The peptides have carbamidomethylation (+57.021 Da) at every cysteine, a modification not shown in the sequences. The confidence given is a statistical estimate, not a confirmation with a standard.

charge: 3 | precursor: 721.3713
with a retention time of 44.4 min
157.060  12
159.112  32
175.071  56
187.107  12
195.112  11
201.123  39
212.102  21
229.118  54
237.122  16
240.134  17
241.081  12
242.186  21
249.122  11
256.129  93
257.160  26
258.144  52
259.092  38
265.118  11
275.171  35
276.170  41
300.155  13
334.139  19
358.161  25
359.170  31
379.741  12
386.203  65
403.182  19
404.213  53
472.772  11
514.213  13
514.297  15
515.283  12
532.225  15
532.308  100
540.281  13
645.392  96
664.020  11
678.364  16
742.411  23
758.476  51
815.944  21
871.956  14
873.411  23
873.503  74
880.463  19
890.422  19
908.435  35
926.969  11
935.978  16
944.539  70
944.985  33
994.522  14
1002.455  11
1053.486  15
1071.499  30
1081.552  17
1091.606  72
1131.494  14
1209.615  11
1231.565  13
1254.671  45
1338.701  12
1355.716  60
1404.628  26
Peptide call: SSVEEFKTYFADILKEQK (99%)
Modifications: none
Mass error: -1.0 ppm
Cleavages seen: 15 of 17
Protein: PpiC-type peptidyl-prolyl cis-trans isomerase (Fjoh_1949, A5FII5)
Measured neutral mass: 2161.092 Da
Stretches of unproven order: Q17-K18
Fragment matches:
  157.060 b2-H2O
  159.112 int. SV-CO
  175.071 b2
  187.107 int. SV
  201.123 int. VE-CO
  229.118 int. VE
  237.122 int. TY-CO
  241.081 int. EE-H2O
  242.186 int. LK
  256.129 b3-H2O
  257.160 y2-H2O
  258.144 y2-NH3
  259.092 int. EE
  265.118 int. TY
  275.171 y2
  276.170 int. FK
  300.155 int. ADI
  334.139 int. FAD
  358.161 int. VEE
  379.741 y6^2
  386.203 y3-H2O
  403.182 b4
  404.213 y3
  472.772 y8^2
  514.213 b5-H2O
  514.297 y4-H2O
  515.283 y4-NH3
  532.225 b5
  532.308 y4
  540.281 int. FKTY
  645.392 y5
  678.364 y11^2
  742.411 y12^2
  758.476 y6
  815.944 y13^2
  871.956 y14-NH3^2
  873.503 y7
  880.463 y14^2
  890.422 b8-H2O
  908.435 b8
  935.978 y15-H2O^2
  944.539 y8
  944.985 y15^2
  994.522 y16^2
  1053.486 b9-H2O
  1071.499 b9
  1081.552 prec^2
  1091.606 y9
  1254.671 y10
  1338.701 y11-NH3
  1355.716 y11
  1404.628 b12

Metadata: In terms of species, the sample is from Flavobacterium johnsoniae UW101. The sample: strain: UW101; extract: SDS-PAGE gel bands, trypsin digest. The peptides come from proteins digested with trypsin. Instrument used: Orbitrap Fusion Lumos.